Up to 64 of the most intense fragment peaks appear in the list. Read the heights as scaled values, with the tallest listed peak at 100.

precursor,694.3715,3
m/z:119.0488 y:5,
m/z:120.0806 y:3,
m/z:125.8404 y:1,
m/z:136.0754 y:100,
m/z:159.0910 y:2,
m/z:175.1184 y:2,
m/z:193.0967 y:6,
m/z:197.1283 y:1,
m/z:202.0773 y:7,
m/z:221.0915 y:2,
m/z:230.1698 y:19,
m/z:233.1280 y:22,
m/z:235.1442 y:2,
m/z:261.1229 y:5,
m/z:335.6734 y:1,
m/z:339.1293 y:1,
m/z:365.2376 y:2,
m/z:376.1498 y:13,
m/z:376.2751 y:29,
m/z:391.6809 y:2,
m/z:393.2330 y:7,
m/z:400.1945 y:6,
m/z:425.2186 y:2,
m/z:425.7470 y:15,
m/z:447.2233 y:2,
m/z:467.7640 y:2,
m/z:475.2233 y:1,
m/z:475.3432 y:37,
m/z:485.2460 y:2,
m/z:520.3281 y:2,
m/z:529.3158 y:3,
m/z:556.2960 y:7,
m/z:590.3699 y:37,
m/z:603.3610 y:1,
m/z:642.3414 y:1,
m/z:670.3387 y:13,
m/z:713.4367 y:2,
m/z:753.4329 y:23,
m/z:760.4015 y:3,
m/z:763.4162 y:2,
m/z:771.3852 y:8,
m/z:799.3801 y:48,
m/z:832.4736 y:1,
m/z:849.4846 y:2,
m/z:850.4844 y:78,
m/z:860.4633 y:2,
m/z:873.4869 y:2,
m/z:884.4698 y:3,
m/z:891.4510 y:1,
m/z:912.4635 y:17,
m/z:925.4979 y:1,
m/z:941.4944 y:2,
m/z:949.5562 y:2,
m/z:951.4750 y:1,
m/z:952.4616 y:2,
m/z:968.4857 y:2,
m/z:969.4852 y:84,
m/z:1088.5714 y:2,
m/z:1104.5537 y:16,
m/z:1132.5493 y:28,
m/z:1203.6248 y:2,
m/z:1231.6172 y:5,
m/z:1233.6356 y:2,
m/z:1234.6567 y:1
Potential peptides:
1. (+229.16)-YYNELGYVPYDVK(+229.16) (prob. 99%)
Monoisotopic mass: 2080.0923 Da
Precursor mass error: +0.2 ppm
Intensity explained: 90%
Backbone bonds with an ion: 12 of 12
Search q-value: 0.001
Source protein: Glycoside hydrolase family 92 protein (EU348_17800, A0A411DRB9)
Precursor neutral mass: 2080.093 Da
Residues whose order the peaks leave open: none
Peak labels:
  376.2751 y1
  475.3432 y2
  590.3699 y3
  753.4329 y4
  850.4844 y5
  425.7470 y5++
  949.5562 y6
  393.2330 b1
  556.2960 b2
  670.3387 b3
  799.3801 b4
  912.4635 b5
  969.4852 b6
  1132.5493 b7
  1231.6172 b8
  832.4736 y5-H2O
  951.4750 b6-H2O
  952.4616 b6-NH3
  365.2376 a1
  642.3414 a3
  771.3852 a4
  884.4698 a5
  941.4944 a6
  1104.5537 a7
  1203.6248 a8
  193.0967 internal GY-CO
  197.1283 internal VP
  221.0915 internal GY
  233.1280 internal PY-CO
  261.1229 internal PY
  376.1498 internal PYD
  136.0754 immonium Y
  230.1698 cleaved tag

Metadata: The sample was obtained from Chryseobacterium sp. P567. Sample details: strain: WX1; material: cells; time: 24 h; medium: doxycycline degradation medium. Protein digestion was performed with trypsin. Which instrument and fragmentation? Orbitrap Exploris 480 and HCD.